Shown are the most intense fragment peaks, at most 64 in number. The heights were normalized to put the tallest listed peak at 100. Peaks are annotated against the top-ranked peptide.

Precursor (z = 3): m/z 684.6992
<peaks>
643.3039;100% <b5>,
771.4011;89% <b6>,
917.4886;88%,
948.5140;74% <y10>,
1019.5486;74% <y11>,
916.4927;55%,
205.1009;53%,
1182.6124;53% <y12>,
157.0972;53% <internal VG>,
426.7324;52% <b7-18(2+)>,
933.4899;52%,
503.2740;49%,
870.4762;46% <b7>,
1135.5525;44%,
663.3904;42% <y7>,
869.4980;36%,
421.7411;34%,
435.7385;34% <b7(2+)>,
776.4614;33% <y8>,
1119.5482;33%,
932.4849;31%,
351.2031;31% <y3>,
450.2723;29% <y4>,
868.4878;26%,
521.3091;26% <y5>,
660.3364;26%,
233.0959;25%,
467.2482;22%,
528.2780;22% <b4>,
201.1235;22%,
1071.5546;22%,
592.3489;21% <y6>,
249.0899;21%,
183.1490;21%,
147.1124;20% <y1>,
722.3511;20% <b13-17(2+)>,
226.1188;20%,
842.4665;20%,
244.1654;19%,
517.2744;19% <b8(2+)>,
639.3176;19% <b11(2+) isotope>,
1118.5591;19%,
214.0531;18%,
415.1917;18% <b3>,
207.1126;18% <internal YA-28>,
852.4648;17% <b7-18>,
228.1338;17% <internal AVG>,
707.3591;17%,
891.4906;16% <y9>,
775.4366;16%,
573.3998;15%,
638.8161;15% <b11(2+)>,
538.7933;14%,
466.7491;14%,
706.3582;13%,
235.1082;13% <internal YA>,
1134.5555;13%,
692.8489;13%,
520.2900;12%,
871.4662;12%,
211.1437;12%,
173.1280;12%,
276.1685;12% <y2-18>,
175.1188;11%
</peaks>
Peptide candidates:
1) REELDKVYAGDIAAAVGFK | 0.99
Molecular formula: C92H146N24O29; Calculated mass: 2051.0688 Da; Precursor error: +3.4 ppm; Intensity explained: 51%; Backbone bonds with an ion: 15 of 18; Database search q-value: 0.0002; From protein: Elongation factor G (fusA, B0MHE9); Protein positions: 358-376; Taxon: Anaerostipes caccae; Order not fixed by the main ion series: R1-E3, G17-F18

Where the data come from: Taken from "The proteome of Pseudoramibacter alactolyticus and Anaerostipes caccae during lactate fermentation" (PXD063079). Species in the dataset: Anaerostipes caccae and Pseudoramibacter alactolyticus. Recorded for this sample: material: cells; time: mid-exponential phase. Proteolytic enzyme: trypsin. Fragmentation by HCD; spectra measured on Q Exactive.